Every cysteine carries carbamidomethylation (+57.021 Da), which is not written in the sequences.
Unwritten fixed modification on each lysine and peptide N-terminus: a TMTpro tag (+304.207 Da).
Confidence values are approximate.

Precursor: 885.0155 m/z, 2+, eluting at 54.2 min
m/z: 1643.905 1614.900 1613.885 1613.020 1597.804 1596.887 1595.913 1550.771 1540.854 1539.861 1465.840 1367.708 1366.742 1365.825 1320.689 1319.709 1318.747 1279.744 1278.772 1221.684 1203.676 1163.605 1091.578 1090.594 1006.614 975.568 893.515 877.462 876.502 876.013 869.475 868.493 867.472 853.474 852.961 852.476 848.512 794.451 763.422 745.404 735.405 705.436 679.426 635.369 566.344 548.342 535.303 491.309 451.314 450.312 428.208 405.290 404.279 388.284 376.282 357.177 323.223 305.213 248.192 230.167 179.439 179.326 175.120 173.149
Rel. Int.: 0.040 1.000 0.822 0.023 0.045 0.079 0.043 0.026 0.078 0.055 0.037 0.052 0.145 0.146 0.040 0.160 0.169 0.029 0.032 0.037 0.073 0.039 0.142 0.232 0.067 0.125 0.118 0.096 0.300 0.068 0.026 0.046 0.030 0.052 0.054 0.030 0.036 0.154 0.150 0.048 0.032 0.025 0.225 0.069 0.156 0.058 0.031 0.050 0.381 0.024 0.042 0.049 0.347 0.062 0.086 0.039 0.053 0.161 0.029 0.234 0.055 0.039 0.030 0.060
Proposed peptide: VSGSQIVDIDK
Estimated confidence: secure
Mods: only the fixed ones | Elemental formula: C65[13C]14H135N15[15N]4O25 | Calculated monoisotopic mass: 1768.0228 Da | Precursor mass error: -3.6 ppm | Matched intensity: 40% | Bond coverage: 10 of 10 | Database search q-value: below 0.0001 | Precursor neutral mass: 1768.016 Da | Order not shown by the fragments: none
What each peak is: 451.314 -> y1, 566.344 -> y2, 679.426 -> y3, 794.451 -> y4, 893.515 -> y5, 1006.614 -> y6, 1221.684 -> y8, 404.279 -> b1, 491.309 -> b2, 548.342 -> b3, 635.369 -> b4, 763.422 -> b5, 876.502 -> b6, 975.568 -> b7, 1090.594 -> b8, 1203.676 -> b9, 745.404 -> b5-H2O, 376.282 -> a1, 848.512 -> a6, 876.013 -> prec-H2O^2+, 305.213 -> whole tag

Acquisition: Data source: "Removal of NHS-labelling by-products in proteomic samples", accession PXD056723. Species listed for the study: Homo sapiens and Bos taurus. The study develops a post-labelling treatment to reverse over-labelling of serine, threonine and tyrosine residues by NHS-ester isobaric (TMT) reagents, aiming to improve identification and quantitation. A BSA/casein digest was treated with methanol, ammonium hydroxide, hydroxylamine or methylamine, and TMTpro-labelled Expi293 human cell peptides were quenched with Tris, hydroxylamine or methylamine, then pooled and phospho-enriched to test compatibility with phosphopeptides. The sample was digested using trypsin. The mass spectrometer used was Orbitrap Ascend, with HCD as the fragmentation method.